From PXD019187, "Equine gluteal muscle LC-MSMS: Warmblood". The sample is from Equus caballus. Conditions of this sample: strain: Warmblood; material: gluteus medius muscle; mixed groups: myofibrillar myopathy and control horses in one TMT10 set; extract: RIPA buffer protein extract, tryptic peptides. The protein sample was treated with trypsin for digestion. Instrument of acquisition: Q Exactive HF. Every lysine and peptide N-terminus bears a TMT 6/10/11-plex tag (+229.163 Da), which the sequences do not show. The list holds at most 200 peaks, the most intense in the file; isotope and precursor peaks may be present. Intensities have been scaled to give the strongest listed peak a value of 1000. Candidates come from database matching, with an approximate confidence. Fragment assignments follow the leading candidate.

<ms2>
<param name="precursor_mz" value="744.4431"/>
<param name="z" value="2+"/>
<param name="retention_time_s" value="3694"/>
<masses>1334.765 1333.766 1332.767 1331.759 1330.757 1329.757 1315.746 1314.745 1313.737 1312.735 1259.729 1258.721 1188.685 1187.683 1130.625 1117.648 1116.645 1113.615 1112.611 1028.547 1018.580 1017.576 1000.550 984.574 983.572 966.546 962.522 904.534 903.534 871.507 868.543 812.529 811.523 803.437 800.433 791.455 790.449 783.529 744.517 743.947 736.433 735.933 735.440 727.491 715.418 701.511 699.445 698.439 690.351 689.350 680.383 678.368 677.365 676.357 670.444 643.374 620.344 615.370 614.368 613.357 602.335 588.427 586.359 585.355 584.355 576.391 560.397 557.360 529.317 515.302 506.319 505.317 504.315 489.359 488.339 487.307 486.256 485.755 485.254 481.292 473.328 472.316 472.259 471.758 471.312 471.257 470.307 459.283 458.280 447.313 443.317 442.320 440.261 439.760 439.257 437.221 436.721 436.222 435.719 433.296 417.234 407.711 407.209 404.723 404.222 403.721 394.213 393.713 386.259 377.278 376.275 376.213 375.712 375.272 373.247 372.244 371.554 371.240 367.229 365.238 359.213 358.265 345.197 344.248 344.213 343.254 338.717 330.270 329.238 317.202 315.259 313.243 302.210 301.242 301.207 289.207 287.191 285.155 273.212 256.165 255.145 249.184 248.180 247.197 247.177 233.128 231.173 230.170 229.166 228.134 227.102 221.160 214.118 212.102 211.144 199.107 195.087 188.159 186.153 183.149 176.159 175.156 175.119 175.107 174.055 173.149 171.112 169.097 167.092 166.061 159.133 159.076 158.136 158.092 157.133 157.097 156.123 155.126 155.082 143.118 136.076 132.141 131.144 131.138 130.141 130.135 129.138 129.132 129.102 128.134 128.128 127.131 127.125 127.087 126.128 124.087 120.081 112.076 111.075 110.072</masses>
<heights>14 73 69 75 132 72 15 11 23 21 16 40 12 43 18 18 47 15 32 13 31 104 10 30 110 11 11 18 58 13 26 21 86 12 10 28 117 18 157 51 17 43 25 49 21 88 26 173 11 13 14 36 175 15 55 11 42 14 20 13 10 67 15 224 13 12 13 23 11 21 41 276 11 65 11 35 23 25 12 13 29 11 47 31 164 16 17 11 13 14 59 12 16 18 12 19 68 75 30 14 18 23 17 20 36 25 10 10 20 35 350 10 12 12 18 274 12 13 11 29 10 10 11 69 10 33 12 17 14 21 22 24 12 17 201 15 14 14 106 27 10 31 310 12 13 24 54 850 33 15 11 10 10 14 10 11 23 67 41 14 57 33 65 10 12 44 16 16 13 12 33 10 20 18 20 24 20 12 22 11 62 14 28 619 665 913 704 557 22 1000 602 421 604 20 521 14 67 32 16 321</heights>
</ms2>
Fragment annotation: [(376.275, "y1 +K"), (505.317, "y2 +E"), (620.344, "y3 +D"), (677.365, "y4 +G"), (790.449, "y5 +L"), (903.534, "y6 +L"), (1017.576, "y7 +N"), (1116.645, "y8 +V"), (1187.683, "y9 +A"), (301.207, "b1 +A"), (372.244, "b2 +A"), (471.312, "b3 +V"), (585.355, "b4 +N"), (698.439, "b5 +L"), (811.523, "b6 +L"), (868.543, "b7 +G"), (983.572, "b8 +D"), (1112.611, "b9 +E"), (358.265, "y1-H2O"), (487.307, "y2-H2O"), (602.335, "y3-H2O"), (1000.550, "y7-NH3"), (966.546, "b8-NH3"), (273.212, "a1"), (344.248, "a2"), (443.317, "a3"), (557.360, "a4"), (670.444, "a5"), (783.529, "a6"), (735.440, "precursor-H2O++"), (735.933, "precursor-NH3++"), (143.118, "int AV-CO"), (171.112, "int AV"), (214.118, "int VN"), (228.134, "int NL"), (285.155, "int AVN"), (230.170, "cleaved tag"), (126.128, "reporter ion"), (127.125, "reporter ion"), (127.131, "reporter ion"), (128.128, "reporter ion"), (128.134, "reporter ion"), (129.132, "reporter ion"), (129.138, "reporter ion"), (130.135, "reporter ion"), (130.141, "reporter ion"), (131.138, "reporter ion"), (131.144, "reporter ion"), (132.141, "reporter ion 13C"), (231.173, "cleaved tag 13C"), (302.210, "b1 13C"), (373.247, "b2 13C"), (377.278, "y1 13C"), (472.316, "b3 13C"), (506.319, "y2 13C"), (586.359, "b4 13C"), (678.368, "y4 13C"), (699.445, "b5 13C"), (736.433, "precursor-NH3++ 13C"), (791.455, "y5 13C"), (812.529, "b6 13C"), (904.534, "y6 13C"), (984.574, "b8 13C"), (1018.580, "y7 13C"), (1113.615, "b9 13C"), (1117.648, "y8 13C"), (1188.685, "y9 13C")]
Leading candidate: AAVNLLGDEK
Match probability: 0.99
Modified residues: only the fixed ones; Formula: C60[13C]8H116N14[15N]2O20; Calculated mass: 1486.8761 Da; Precursor mass error: -3.0 ppm; Share of listed intensity explained: 73%; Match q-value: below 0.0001; Protein: Receptor expression-enhancing protein (REEP5, A0A9L0RD83); Position in protein: 177-186; Observed mass: 1486.872 Da